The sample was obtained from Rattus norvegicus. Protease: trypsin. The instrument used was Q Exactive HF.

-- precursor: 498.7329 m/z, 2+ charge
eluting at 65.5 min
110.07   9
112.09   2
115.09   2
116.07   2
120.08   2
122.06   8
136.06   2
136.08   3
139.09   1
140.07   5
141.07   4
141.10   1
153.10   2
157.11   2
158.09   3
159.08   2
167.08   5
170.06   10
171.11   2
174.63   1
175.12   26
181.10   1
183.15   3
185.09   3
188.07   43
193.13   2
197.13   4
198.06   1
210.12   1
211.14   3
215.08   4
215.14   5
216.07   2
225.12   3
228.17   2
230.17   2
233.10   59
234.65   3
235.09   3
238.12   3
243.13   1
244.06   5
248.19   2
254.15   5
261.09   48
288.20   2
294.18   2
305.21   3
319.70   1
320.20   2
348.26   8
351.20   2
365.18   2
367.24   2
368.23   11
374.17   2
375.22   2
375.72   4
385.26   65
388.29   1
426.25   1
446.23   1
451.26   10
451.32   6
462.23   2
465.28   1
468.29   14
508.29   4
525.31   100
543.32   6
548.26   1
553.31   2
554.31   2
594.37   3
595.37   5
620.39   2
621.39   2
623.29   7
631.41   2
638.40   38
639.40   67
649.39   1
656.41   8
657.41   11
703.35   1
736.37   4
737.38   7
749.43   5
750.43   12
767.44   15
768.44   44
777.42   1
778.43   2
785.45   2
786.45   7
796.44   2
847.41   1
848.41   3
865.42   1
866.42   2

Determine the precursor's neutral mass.
Mass (neutral) 995.451 Da, computed as (m/z − 1.00728) × 2.

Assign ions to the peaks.
175.12 → y1
288.20 → y2
623.29 → y5
736.37 → y6
261.09 → b2
374.17 → b3
157.11 → y1-H2O
158.09 → y1-NH3
525.31 → y5-H3PO4
638.40 → y6-H3PO4
319.70 → y6-H3PO4 2+
233.10 → a2
112.09 → Imm-R-NH3

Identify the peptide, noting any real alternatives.
(+42.01)-AM(+15.99)IPAS(+79.97)LR, 95%